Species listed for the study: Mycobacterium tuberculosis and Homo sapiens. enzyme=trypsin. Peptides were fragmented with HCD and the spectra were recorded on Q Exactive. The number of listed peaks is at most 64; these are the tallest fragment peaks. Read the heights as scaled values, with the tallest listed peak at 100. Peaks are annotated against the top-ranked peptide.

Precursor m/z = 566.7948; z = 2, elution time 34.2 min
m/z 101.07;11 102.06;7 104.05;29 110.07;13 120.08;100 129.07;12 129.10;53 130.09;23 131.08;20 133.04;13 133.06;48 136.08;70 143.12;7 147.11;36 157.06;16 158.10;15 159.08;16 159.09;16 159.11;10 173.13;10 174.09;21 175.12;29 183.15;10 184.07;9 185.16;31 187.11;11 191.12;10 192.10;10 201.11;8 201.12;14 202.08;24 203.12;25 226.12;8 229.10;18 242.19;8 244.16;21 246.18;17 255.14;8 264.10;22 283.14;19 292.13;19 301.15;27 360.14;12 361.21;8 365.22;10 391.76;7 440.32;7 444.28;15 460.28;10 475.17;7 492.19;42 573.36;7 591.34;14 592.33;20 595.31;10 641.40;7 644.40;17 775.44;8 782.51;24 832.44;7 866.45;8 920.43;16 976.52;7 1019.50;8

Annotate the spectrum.
y1 (133.06), y2 (264.10), y4 (492.19), y7 (832.44), b2 (202.08), b3 (301.15), b6 (641.40), y4-NH3 (475.17), b2-H2O (184.07), b3-H2O (283.14), a2 (174.09), int(PMM) (360.14), int(VIKV) (440.32), immonium M (104.05)

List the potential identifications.
1) NSVIKVPMMN	99%

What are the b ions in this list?
b2, b3 and b6.

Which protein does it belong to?
Plasma protease C1 inhibitor (SERPING1, P05155, Homo sapiens), residues 317 to 326.